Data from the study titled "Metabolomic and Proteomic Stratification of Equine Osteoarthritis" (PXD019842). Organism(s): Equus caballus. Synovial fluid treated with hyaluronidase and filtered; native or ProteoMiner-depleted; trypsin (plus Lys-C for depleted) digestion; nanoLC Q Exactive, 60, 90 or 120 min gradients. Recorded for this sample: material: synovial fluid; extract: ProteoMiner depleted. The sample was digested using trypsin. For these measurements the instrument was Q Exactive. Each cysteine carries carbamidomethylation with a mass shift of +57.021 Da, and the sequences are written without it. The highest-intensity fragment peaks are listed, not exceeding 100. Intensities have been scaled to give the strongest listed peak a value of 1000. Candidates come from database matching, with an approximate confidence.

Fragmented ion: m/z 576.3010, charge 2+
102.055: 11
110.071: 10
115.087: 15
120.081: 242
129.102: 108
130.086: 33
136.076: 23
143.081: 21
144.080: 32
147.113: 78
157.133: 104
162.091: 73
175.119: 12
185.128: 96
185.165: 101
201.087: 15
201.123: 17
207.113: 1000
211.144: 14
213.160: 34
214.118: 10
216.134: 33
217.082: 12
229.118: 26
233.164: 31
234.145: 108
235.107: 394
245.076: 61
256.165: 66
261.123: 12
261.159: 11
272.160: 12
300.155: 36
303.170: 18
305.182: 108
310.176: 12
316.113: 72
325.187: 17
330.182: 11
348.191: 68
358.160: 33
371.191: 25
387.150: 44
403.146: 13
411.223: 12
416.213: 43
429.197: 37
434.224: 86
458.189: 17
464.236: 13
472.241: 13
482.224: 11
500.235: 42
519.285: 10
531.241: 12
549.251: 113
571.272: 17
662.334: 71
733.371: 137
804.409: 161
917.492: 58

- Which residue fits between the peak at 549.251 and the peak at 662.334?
  Peak-to-peak difference 113.083; matches leucine or isoleucine (L/I), residue mass 113.084.

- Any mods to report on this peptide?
  No, nothing to report.

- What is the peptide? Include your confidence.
  1. SFLAAIDEASK	99%

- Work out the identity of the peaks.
  102.055 = Imm-E; 115.087 = AA-CO internal; 120.081 = Imm-F; 129.102 = y1-H2O; 130.086 = y1-NH3; 143.081 = AA internal; 147.113 = y1; 157.133 = LA-CO internal; 185.128 = LA internal; 201.087 = EA internal; 201.123 = ID-CO internal; 207.113 = a2; 216.134 = y2-H2O; 217.082 = DE-CO internal; 229.118 = ID internal; 233.164 = FL-CO internal; 234.145 = y2; 235.107 = b2; 245.076 = DE internal; 256.165 = LAA internal; 261.159 = FL internal; 300.155 = AID internal; 305.182 = y3; 316.113 = DEA internal; 330.182 = b3-H2O; 348.191 = b3; 358.160 = IDE internal; 371.191 = AAID internal; 403.146 = DEAS internal; 416.213 = y4-H2O; 429.197 = AIDE internal; 434.224 = y4; 531.241 = y5-H2O; 549.251 = y5; 662.334 = y6; 733.371 = y7; 804.409 = y8; 917.492 = y9

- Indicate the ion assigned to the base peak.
  m/z 207.113 represents a2, namely the first 2 residues (SF), charge 1+, minus CO.

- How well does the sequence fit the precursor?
  From the calculated m/z, 576.3008, an error of +0.4 ppm follows.

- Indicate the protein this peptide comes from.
  Apolipoprotein A-I (APOA1, A0A9L0RR06), residues 236 to 246.

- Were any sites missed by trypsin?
  No.